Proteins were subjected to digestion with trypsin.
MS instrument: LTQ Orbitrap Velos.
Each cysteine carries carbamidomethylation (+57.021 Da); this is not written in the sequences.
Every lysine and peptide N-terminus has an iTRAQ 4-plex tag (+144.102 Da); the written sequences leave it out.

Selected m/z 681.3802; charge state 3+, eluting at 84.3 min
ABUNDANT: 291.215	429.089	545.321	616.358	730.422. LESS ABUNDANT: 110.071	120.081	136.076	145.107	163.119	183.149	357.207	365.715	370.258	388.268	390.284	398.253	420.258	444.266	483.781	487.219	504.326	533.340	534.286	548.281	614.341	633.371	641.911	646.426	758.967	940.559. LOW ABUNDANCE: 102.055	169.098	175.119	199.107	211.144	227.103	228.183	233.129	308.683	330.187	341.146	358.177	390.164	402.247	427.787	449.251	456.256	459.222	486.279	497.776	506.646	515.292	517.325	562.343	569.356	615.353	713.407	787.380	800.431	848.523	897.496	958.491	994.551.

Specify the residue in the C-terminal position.
That is lysine (K).

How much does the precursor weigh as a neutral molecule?
2041.119 Da, i.e. (m/z − 1.00728) × 3.

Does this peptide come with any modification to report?
No, nothing to report.

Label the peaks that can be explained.
291.215 (y1), 390.284 (y2), 504.326 (y3), 633.371 (y4), 730.422 (y5), 365.715 (y5++), 940.559 (y7), 614.341 (y15+++), 398.253 (b3), 545.321 (b4), 616.358 (b5), 713.407 (b6), 615.353 (y4-H2O), 370.258 (a3), 517.325 (a4), 169.098 (int. AP), 183.149 (int. PL-CO), 199.107 (int. EP-CO), 211.144 (int. PL), 227.103 (int. EP), 341.146 (int. PEN), 358.177 (int. PPY), 390.164 (int. PYE), 487.219 (int. PPYE), 102.055 (immonium E), 120.081 (immonium F), 136.076 (immonium Y)

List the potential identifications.
GPVFAPPYEPLPENVK - very high